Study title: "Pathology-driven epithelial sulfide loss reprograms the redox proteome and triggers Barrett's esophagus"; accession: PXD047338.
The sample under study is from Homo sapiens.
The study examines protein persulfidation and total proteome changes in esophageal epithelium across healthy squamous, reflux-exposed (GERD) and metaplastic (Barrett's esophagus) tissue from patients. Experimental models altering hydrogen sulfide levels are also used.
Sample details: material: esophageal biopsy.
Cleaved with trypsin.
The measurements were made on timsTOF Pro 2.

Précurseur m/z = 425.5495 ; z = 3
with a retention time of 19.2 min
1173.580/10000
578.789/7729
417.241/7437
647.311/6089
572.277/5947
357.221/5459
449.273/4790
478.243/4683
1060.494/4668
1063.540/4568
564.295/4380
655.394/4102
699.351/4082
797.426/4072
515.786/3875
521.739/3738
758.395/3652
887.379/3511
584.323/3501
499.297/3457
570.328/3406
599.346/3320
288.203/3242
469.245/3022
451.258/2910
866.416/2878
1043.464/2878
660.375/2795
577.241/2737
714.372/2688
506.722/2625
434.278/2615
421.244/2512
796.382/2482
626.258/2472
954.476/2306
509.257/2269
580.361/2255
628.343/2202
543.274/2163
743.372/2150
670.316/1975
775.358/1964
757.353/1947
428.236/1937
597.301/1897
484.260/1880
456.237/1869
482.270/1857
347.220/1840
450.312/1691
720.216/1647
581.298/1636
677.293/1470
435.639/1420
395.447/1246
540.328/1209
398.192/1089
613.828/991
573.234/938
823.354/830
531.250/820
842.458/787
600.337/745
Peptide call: TLREQDDELR
Match probability: 99%
Modifications: none; Elemental formula: C51H87N17O21; Calculated monoisotopic mass: 1273.6262 Da; Mass error: +0.3 ppm; Intensity explained: 31%; Cleavages seen: 7 of 9; Protein: Plakophilin-3 (PKP3, Q9Y446); Location: 411-420; Protein's organism: Homo sapiens
Marked peaks: 1173.580 -> y9; 578.789 -> y9-NH3^2; 417.241 -> y3; 647.311 -> y5; 1060.494 -> y8; 521.739 -> y8-H2O^2; 887.379 -> y7-NH3; 288.203 -> y2; 1043.464 -> y8-NH3; 628.343 -> b5; 743.372 -> b6; 775.358 -> y6; 757.353 -> y6-H2O; 482.270 -> b4-H2O